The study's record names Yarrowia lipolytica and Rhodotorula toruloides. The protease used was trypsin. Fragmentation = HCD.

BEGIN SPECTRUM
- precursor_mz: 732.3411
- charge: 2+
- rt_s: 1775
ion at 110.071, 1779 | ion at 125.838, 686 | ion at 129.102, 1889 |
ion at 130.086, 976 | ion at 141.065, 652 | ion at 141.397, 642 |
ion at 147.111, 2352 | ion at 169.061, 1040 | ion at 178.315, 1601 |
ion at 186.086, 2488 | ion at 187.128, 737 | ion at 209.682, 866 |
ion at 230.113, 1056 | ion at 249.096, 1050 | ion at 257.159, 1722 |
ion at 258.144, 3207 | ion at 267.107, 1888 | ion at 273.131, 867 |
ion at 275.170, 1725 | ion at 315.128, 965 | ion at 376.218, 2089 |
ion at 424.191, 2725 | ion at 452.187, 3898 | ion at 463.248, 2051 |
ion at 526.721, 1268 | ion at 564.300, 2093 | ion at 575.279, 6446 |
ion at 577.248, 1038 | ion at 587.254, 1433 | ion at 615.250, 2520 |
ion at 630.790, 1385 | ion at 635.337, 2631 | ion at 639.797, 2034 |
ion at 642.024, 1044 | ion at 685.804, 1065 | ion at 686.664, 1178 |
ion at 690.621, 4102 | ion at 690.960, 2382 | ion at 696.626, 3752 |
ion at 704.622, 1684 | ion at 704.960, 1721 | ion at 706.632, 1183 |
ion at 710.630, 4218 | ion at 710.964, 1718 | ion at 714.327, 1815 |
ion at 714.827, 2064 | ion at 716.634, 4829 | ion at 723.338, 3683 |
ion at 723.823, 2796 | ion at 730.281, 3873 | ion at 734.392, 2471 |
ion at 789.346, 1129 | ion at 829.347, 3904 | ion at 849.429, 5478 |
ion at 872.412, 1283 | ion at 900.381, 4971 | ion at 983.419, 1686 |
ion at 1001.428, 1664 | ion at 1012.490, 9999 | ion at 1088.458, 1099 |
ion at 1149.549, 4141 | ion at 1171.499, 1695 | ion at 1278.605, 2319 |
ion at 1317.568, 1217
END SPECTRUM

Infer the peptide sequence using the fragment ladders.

A neutral mass of 1462.668 Da follows from the precursor at m/z 732.3411 with charge 2+.

y series, read from the C-terminus, beginning at water plus a proton (19.018):
y1 147.111: +128.093 = K
y2 275.170: +128.059 = Q
y3 376.218: +101.048 = T
y4 463.248: +87.030 = S
y5 564.300: +101.052 = T
y6 635.337: +71.037 = A
y7 734.392: +99.055 = V
y8 849.429: +115.037 = D
y9 1012.490: +163.061 = Y
y10 1149.549: +137.059 = H
y11 1278.605: +129.056 = E
What is left from the last y ion to MH+: 185.07 = possibly A + N, or G + Q (order not shown)

b series | from N-terminus | start H+ (1.007):
b2 186.086: +185.079 = possibly A + N, or G + Q (order not shown)
b3 315.128: +129.042 = E
b4 452.187: +137.059 = H
b5 615.250: +163.063 = Y
b6 730.281: +115.031 = D
b7 829.347: +99.066 = V
b8 900.381: +71.034 = A
b9 1001.428: +101.047 = T
b10 1088.458: +87.030 = S
b12 1317.568: +229.110 = possibly Q + T (order not shown)
From the last b ion to the whole peptide (MH+, less water): 128.10 = K

Reading, N- to C-terminus: {185.079}EHYDVATSTQK (unresolved stretches are given as masses).

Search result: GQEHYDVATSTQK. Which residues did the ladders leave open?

GQ weighs 185.080, for the gap of 185.079.
The whole peptide comes to 1462.669 Da, against 1462.668 measured.

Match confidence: 0.99
What each peak is:
immonium H	110.071
y_1-H2O	129.102
y_1-NH3	130.086
y_1	147.111
b_2-NH3	169.061
b_2	186.086
TQ internal	230.113
EH-H2O internal	249.096
y_2-H2O	257.159
y_2-NH3	258.144
EH internal	267.107
y_2	275.170
b_3	315.128
y_3	376.218
a_4	424.191
b_4	452.187
y_4	463.248
y_5	564.300
y_10 2+	575.279
a_5	587.254
b_5	615.250
y_11-H2O 2+	630.790
y_6	635.337
y_11 2+	639.797
prec-H2O 2+	723.338
prec-NH3 2+	723.823
b_6	730.281
y_7	734.392
b_7	829.347
y_8	849.429
b_8	900.381
b_9-H2O	983.419
b_9	1001.428
y_9	1012.490
b_10	1088.458
y_10	1149.549
b_11-H2O	1171.499
y_11	1278.605
b_12	1317.568